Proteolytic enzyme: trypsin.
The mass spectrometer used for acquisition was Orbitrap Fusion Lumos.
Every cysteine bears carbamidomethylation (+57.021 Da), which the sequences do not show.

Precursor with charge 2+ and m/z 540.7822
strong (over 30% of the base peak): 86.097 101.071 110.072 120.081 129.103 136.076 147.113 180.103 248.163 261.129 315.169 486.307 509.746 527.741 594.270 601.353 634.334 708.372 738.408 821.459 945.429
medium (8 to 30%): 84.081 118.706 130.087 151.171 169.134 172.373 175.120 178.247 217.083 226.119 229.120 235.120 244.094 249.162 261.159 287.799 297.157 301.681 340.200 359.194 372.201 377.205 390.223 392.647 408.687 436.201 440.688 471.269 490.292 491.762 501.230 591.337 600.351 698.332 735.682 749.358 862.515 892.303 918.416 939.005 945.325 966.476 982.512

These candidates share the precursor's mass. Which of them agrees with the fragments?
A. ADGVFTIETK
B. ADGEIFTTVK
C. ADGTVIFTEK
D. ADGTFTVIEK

Answer: A
b and y ions with a match: 7 for A, 2 for B, 3 for C and 2 for D.

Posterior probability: 99%
Identified fragments:
* 84.08 = immonium K-NH3
* 86.10 = immonium L/I
* 120.08 = immonium F
* 129.10 = y1-H2O
* 130.09 = y1-NH3
* 147.11 = y1
* 244.09 = b3
* 248.16 = y2
* 359.19 = y3-H2O
* 377.21 = y3
* 490.29 = y4
* 591.34 = y5
* 738.41 = y6